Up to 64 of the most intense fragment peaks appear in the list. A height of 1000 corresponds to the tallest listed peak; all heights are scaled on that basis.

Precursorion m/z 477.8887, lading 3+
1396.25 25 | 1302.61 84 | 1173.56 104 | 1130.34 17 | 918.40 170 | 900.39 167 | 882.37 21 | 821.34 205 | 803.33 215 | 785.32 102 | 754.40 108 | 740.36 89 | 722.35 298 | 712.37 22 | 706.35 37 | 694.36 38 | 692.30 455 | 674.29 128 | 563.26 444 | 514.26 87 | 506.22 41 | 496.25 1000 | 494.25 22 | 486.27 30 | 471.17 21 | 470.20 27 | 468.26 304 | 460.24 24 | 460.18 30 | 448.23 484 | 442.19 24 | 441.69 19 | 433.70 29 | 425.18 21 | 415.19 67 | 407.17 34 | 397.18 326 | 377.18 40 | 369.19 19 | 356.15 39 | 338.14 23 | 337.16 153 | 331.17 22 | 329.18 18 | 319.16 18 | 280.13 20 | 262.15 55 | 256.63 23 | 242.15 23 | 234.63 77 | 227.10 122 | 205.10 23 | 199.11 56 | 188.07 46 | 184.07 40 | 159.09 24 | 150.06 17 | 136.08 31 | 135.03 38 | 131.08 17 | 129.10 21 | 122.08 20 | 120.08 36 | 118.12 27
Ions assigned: [(159.09, "immonium W"), (199.11, "int PE-CO"), (205.10, "y1"), (227.10, "int PE"), (338.14, "int PEE-H2O"), (356.15, "int PEE"), (397.18, "b3-H2O"), (415.19, "b3"), (448.23, "y3"), (471.17, "int PEED"), (486.27, "a4"), (496.25, "b4-H2O"), (514.26, "b4"), (563.26, "y4"), (674.29, "y5-H2O"), (692.30, "y5"), (712.37, "a6"), (722.35, "b6-H2O"), (740.36, "b6"), (803.33, "y6-H2O"), (821.34, "y6"), (900.39, "y7-H2O"), (918.40, "y7"), (1173.56, "y9"), (1302.61, "y10")]
Top hit: EERVPEEDSRW
Estimated probability: 0.99
Modifications: none | Mass error: +1.2 ppm | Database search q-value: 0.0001 | Protein: Protein HEXIM1 (HEXIM1, O94992) | Taxon: Homo sapiens | Observed mass: 1430.644 Da | Stretches of unproven order: S9-R10

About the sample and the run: The origin of the sample is Homo sapiens. Experimental condition: material: primary tumor tissue (sigmoid colon); clinical group: colon adenocarcinoma; extract: HLA class I peptides (W6/32 immunoprecipitation). Digestion protocol: none (no protease). Instrument | Orbitrap Ascend.